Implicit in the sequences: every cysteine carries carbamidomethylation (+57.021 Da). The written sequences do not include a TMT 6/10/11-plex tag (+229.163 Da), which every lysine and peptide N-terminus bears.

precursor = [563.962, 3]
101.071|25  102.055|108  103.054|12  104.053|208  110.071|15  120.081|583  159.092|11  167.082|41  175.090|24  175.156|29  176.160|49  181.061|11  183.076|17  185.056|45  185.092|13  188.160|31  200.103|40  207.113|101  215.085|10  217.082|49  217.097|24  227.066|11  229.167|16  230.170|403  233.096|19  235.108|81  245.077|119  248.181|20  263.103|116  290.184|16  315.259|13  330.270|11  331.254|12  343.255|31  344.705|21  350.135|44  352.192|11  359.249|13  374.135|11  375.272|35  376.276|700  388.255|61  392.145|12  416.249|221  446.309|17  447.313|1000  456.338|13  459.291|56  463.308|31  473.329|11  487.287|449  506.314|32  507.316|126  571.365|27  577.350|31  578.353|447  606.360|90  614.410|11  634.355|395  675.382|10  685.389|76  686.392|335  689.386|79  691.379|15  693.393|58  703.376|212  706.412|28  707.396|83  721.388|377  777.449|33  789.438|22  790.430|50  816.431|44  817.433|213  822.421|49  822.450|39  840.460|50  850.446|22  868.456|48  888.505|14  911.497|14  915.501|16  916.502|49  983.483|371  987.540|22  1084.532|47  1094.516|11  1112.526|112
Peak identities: y1 (376.276), y2 (447.313), y3 (578.353), y4 (707.396), y5 (822.421), b1 (416.249), b2 (487.287), b3 (634.355), b4 (721.388), b5 (868.456), b6 (983.483), b7 (1112.526), y1-NH3 (359.249), y4-H2O (689.386), b4-H2O (703.376), b5-H2O (850.446), b7-H2O (1094.516), a1 (388.255), a2 (459.291), a3 (606.360), a4 (693.393), a5 (840.460), a7 (1084.532), int(FS-CO) (207.113), int(DE-CO) (217.082), int(FS-H2O) (217.097), int(DE-H2O) (227.066), int(FS) (235.108), int(DE) (245.077), int(FD) (263.103), int(SFD) (350.135), int(FDE-H2O) (374.135), int(FDE) (392.145), imm E (102.055), imm M (104.053), imm F (120.081), imm W (159.092), tag ion (230.170)
Peptide matches:
#1 WAFSFDEMAK (99%)
Mods: only the fixed ones; Matched intensity: 79%; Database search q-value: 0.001; Residues whose order the peaks leave open: none

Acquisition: This one is from Homo sapiens. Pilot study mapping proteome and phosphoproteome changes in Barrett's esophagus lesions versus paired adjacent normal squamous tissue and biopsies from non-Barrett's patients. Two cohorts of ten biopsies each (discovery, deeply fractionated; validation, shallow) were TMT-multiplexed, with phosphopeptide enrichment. Conditions of this sample: material: esophageal biopsy; multiplexed: Barrett's esophagus, paired adjacent normal and non-Barrett's control biopsies. Enzyme: trypsin. MS/MS acquired on Q Exactive HF-X. Charge deconvolution was applied to those fragments whose charge was readable.